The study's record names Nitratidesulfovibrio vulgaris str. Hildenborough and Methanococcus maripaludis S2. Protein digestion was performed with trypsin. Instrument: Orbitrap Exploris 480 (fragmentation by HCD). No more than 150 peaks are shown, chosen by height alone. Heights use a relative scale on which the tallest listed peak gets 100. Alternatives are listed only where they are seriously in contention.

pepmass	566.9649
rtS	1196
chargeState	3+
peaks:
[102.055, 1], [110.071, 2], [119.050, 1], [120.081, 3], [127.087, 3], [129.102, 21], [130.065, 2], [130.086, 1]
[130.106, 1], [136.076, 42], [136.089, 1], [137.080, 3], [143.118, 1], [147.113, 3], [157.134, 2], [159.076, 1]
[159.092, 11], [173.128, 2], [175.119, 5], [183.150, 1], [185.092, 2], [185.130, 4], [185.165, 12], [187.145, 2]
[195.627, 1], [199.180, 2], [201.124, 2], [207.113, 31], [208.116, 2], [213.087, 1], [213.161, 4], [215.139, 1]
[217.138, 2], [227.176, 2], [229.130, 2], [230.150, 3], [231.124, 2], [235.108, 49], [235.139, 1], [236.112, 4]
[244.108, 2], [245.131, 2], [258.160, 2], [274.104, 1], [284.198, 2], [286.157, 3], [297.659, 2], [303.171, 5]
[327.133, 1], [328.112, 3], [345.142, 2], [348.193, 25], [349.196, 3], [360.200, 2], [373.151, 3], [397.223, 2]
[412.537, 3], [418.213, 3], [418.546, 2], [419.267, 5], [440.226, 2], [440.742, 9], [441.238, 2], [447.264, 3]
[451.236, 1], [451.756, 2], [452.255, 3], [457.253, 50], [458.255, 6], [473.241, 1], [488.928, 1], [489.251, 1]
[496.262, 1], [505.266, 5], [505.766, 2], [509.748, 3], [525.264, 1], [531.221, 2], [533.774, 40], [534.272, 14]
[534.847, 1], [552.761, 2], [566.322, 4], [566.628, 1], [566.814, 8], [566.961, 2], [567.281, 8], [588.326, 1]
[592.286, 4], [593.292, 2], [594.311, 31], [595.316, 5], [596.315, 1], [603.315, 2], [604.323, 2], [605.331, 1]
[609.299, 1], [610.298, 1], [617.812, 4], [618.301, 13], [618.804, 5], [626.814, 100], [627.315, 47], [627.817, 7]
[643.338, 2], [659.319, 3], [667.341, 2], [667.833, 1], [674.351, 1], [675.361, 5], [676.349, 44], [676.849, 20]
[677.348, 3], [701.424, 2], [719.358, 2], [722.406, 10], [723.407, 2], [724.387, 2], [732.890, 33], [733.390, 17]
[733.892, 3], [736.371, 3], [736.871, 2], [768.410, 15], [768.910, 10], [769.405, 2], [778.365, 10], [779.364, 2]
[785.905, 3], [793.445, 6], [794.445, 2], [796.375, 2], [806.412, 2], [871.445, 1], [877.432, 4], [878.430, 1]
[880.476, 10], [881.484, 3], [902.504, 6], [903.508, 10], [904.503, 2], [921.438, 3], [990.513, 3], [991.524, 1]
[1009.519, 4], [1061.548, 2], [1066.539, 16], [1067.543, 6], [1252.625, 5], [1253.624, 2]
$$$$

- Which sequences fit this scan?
  YALVWGESAKHPGQR, high, 99%

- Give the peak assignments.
  Imm-E 102.055, Imm-H 110.071, Imm-Y 136.076, Imm-Y iso1 137.080, int AL-CO 157.134, int SA 159.076, Imm-W 159.092, y1 175.119, int AL 185.130, int LV-CO 185.165, a2 207.113, a2 iso1 208.116, int LV 213.161, y4++ 229.130, b2 235.108, b2 iso1 236.112, int WG 244.108, int VW-CO 258.160, int GES 274.104, int ALV 284.198, int VW 286.157, y5++ 297.659, int GESA 345.142, b3 348.193, b3 iso1 349.196, y3 360.200, int WGE 373.151, y7++ 397.223, a4 419.267, y4-NH3 440.226, y8++ 440.742, b4 447.264, y12+++ 451.236, y4 457.253, y4 iso1 458.255, y13+++ 488.928, y9-H2O++ 496.262, y9++ 505.266, y9++ iso1 505.766, y10-NH3++ 525.264, y10++ 533.774, y10++ iso1 534.272, p+++ 566.961, y5 594.311, y5 iso1 595.316, y5 iso2 596.315, y11-H2O++ 617.812, y11-NH3++ 618.301, y11-NH3++ iso1 618.804, y11++ 626.814, y11++ iso1 627.315, y11++ iso2 627.817, y12-H2O++ 667.341, y12-NH3++ 667.833, y12++ 676.349, y12++ iso1 676.849, y12++ iso2 677.348, y6 722.406, y6 iso1 723.407, y13++ 732.890, y13++ iso1 733.390, y13++ iso2 733.892, y14++ 768.410, y14++ iso1 768.910, y14++ iso2 769.405, y7 793.445, y7 iso1 794.445, y8 880.476, y8 iso1 881.484, y9 1009.519, y10 1066.539, y10 iso1 1067.543, y11 1252.625, y11 iso1 1253.624